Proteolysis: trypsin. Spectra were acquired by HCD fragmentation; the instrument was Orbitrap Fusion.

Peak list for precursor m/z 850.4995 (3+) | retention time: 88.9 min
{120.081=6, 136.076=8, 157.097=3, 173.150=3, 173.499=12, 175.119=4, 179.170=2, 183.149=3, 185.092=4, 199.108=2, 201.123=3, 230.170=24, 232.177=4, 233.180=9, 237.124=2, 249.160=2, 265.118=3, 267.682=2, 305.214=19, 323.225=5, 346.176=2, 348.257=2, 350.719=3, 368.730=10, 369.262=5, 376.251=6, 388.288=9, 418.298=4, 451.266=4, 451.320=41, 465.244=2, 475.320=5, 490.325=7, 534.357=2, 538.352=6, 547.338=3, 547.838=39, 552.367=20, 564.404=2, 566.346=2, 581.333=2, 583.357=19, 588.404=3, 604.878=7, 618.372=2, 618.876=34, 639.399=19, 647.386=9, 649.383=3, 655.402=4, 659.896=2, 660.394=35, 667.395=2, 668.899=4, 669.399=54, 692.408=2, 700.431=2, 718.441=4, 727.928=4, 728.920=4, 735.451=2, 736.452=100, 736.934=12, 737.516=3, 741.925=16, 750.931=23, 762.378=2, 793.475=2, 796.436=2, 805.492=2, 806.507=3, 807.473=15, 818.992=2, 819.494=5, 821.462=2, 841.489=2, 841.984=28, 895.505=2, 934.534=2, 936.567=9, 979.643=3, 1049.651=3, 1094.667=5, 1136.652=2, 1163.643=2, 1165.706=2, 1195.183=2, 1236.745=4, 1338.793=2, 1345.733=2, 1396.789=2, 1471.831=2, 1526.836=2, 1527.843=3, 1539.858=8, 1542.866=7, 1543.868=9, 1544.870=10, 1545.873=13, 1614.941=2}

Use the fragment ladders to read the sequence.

The precursor appears at m/z 850.4995 with charge 3+; its neutral mass is 2548.477 Da.

Take water plus a proton (19.018) as the start and read the y series from the C-terminus:
y1 451.320: +432.302 = K(+304.21)
y2 552.367: +101.047 = T
y3 639.399: +87.032 = S
y4 736.452: +97.053 = P
y6 936.567: +200.115 = tentatively L/I + S, or T + V, order unknown
y7 1049.651: +113.084 = L/I
Difference between MH+ and the last y ion: 1499.83 = a gap that this step does not resolve

b ladder (N-terminus first), start = proton (1.007):
b1 737.516: +736.509 = K(+304.21) with the terminal +304.21
b3 979.643: +242.127 = tentatively E + L/I, order unknown
b4 1094.667: +115.024 = D
b5 1165.706: +71.039 = A
b6 1236.745: +71.039 = A

b 1236.745 plus y 1049.651 differs from the neutral mass plus two protons by 264.10 = tentatively T + Y, order unknown

Partial sequence: [TMTpro]-K[TMTpro]<242.127>DAA<264.10>L<200.115>PSTK[TMTpro]. L = Leu or Ile.

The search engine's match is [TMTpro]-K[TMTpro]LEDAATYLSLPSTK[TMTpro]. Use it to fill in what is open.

242.127 Da is LE, whose residues add up to 242.127.
264.10 Da is TY, whose residues add up to 264.111.
200.115 Da is SL, whose residues add up to 200.116.
The whole peptide comes to 2548.493 Da, against 2548.477 measured.

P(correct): 90%
Peak assignments: Y immonium (136.076); internal PS-CO (157.097); internal PS (185.092); internal LS (201.123); internal TY-CO (237.124); internal TY (265.118); y2-H2O(2+) (267.682); cleaved tag (305.214); y4(2+) (368.730); b1(2+) (369.262); y1 (451.320); b3(2+) (490.325); y2-H2O (534.357); b4(2+) (547.838); y2 (552.367); b5(2+) (583.357); b6(2+) (618.876); y3 (639.399); b7-H2O(2+) (660.394); b7(2+) (669.399); y4-H2O (718.441); y4 (736.452); b1 (737.516); b8-H2O(2+) (741.925); b8(2+) (750.931); b9(2+) (807.473); b10-H2O(2+) (841.984); y6 (936.567); b3 (979.643); y7 (1049.651); b4 (1094.667); b5 (1165.706); b6 (1236.745)